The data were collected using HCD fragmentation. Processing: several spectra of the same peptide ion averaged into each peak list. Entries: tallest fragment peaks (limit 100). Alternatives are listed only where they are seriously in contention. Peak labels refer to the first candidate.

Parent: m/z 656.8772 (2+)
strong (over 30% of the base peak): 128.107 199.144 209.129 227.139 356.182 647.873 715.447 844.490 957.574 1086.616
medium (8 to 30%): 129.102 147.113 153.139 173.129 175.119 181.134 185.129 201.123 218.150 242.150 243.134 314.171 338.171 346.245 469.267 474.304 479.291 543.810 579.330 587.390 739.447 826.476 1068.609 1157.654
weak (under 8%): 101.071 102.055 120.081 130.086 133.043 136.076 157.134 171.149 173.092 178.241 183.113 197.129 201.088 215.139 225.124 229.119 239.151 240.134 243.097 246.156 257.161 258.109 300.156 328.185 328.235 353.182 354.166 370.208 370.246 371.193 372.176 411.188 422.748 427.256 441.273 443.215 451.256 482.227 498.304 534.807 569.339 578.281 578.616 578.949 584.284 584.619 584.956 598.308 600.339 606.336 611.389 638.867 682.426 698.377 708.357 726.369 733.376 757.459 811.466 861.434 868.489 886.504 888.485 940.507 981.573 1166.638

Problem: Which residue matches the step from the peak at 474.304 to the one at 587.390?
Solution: The two peaks differ by 113.086; this matches leucine or isoleucine (L/I), residue mass 113.084.

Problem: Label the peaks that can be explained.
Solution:
- 101.071: imm Q
- 102.055: imm E
- 128.107: a1+
- 129.102: y1-H2O+
- 130.086: y1-NH3+
- 147.113: y1+
- 157.134: int AL-CO
- 173.092: int AE-CO
- 185.129: int AL
- 199.144: a2+
- 201.088: int AE
- 201.123: y2-NH3+
- 209.129: b2-H2O+
- 215.139: int EL-CO
- 218.150: y2+
- 225.124: int EL-H2O
- 227.139: b2+
- 242.150: int LQ
- 243.134: int EL
- 257.161: int QK
- 258.109: int EGA
- 300.156: int LEG
- 314.171: int AEL
- 328.185: a3+
- 328.235: y3-H2O+
- 338.171: b3-H2O+
- 346.245: y3+
- 354.166: int ELE-H2O
- 356.182: b3+
- 370.208: int GALQ
- 370.246: int LQK
- 371.193: int LEGA
- 372.176: int ELE
- 422.748: y8++
- 441.273: a4+
- 443.215: int AELE
- 451.256: b4-H2O+
- 469.267: b4+
- 474.304: y4+
- 479.291: y9++
- 534.807: y10-H2O++
- 543.810: y10++
- 579.330: y11++
- 587.390: y5+
- 598.308: b5+
- 647.873: prec-H2O++
- 698.377: a7+
- 708.357: b7-H2O+
- 715.447: y7+
- 726.369: b7+
- 826.476: y8-H2O+
- 844.490: y8+
- 957.574: y9+
- 1068.609: y10-H2O+
- 1086.616: y10+
- 1157.654: y11+
- 1166.638: b11+

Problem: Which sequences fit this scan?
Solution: [+42.0106]-LAELEGALQKAK
Estimated confidence: 0.99

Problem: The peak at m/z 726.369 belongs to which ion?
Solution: mz=726.369; ion=b7+; description=the first 7 residues (LAELEGA), charge 1+

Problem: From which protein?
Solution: Keratin, type II cuticular Hb3 (KRT83, P78385), residues 373 to 384; number of other genes with the same peptide: 4.

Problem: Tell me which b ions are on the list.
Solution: b2, b3, b4, b5, b7 and b11.